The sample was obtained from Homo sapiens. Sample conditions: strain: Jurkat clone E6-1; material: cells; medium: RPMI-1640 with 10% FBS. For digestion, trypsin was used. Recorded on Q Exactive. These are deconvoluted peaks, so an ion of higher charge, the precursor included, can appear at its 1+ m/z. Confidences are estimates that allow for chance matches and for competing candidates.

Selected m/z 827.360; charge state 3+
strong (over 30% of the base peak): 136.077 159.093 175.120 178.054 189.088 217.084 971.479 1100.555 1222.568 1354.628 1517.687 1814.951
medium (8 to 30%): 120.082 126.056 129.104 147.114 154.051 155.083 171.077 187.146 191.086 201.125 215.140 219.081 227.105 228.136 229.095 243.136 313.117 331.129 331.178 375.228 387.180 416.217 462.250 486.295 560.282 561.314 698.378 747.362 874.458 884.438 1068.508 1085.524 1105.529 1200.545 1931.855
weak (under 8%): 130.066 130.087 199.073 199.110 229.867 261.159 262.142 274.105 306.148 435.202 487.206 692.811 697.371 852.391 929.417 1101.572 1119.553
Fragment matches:
m/z 175.120: y1 +R
m/z 462.250: y3 +TW
m/z 561.314: y4 +V
m/z 698.378: y5 +H
m/z 884.438: y7 +GE
m/z 971.479: y8 +S
m/z 1085.524: y9 +N
m/z 1200.545: y10 +D
m/z 217.084: b2 +SE
m/z 274.105: b3 +G
m/z 331.129: b4 +G
m/z 1068.508: y9-NH3
m/z 199.073: b2-H2O
m/z 313.117: b4-H2O
m/z 189.088: a2
m/z 228.136: int(GGL)
m/z 229.095: int(GGN)
m/z 136.077: immonium Y
m/z 159.093: immonium W
Proposed peptide: SEGGLGGNWYAM(cam)DNSGEHVTWR (35%)
Precursor neutral mass: 2479.058 Da